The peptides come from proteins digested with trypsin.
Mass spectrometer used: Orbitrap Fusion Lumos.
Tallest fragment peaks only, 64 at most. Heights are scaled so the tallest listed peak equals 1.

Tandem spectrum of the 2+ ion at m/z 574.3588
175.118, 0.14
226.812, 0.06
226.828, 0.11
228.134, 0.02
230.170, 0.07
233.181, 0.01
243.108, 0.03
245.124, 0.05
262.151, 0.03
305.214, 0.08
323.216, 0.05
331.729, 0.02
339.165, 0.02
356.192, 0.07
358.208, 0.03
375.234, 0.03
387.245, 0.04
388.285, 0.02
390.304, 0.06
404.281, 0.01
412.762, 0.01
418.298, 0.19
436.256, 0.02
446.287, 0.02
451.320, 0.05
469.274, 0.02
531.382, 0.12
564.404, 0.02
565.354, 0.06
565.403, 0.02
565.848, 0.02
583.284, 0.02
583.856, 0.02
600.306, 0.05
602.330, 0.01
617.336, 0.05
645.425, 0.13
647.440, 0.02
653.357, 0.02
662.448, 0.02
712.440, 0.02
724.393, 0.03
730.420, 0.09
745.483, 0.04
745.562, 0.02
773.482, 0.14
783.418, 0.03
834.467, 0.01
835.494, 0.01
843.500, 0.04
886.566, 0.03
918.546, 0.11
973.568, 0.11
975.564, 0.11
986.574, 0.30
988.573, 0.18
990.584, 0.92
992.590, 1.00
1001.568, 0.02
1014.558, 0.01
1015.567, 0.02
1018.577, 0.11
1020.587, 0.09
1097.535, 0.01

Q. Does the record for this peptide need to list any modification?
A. Affirmative: a TMTpro tag on the N-terminus.

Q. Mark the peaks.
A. 175.118 y1 | 262.151 y2 | 375.234 y3 | 617.336 y5 | 730.420 y6 | 418.298 b1 | 531.382 b2 | 645.425 b3 | 773.482 b4 | 886.566 b5 | 245.124 y2-NH3 | 358.208 y3-NH3 | 600.306 y5-NH3 | 390.304 a1 | 745.483 a4 | 565.354 precursor-H2O^2+ | 565.848 precursor-NH3^2+ | 356.192 internal-INQ | 469.274 internal-INQL | 305.214 cleaved tag

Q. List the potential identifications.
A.
1) [TMTpro]-IINQLSR (prob. 0.99)

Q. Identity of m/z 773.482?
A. The m/z 773.482 peak is b4, meaning the first 4 residues (IINQ), charge 1+.

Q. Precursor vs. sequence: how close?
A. Theoretical m/z 574.3595; mass error -1.3 ppm.

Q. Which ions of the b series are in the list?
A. b1, b2, b3, b4 and b5.

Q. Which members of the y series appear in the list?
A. y1, y2, y3, y5 and y6.